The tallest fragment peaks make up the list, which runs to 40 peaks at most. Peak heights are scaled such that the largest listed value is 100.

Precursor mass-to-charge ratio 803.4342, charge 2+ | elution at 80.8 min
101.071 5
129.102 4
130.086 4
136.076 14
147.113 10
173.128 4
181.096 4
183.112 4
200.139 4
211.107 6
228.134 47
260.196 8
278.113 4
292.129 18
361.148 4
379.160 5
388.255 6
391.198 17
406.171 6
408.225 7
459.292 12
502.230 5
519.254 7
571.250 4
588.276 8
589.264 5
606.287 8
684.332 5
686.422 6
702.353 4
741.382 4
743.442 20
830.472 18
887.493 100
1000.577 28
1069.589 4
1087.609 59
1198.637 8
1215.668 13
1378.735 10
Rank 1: LNYQSIGSGGGIAQIK
Probability correct: 99%
Competing matches: none close
Elemental formula: C70H116N20O23; Calculated mass: 1604.8522 Da; Mass error: +1.0 ppm; Bonds covered: 12 of 15; Residues the ladder does not order: L1-N2, G10-I12
Peak annotations:
y1 +K	147.113
y2 +I	260.196
y3 +Q	388.255
y4 +A	459.292
y7 +GGI	686.422
y8 +G	743.442
y9 +S	830.472
y10 +G	887.493
y11 +I	1000.577
y12 +S	1087.609
y13 +Q	1215.668
y14 +Y	1378.735
b2 +LN	228.134
b3 +Y	391.198
b4 +Q	519.254
b5 +S	606.287
y1-H2O	129.102
y1-NH3	130.086
y12-H2O	1069.589
y13-NH3	1198.637
b2-NH3	211.107
b4-NH3	502.230
b5-H2O	588.276
b5-NH3	589.264
a2	200.139
internal NY	278.113
internal YQ	292.129
internal YQS-H2O	361.148
internal YQS	379.160
internal NYQ	406.171
imm. Q	101.071
imm. Y	136.076

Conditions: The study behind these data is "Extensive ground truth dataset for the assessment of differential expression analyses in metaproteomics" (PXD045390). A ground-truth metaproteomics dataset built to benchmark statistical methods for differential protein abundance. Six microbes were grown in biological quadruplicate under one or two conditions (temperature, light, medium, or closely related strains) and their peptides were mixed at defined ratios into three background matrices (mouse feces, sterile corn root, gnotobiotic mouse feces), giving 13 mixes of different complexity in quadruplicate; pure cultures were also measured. enzyme=trypsin. MS instrument: Orbitrap Exploris 480 | fragmentation: HCD.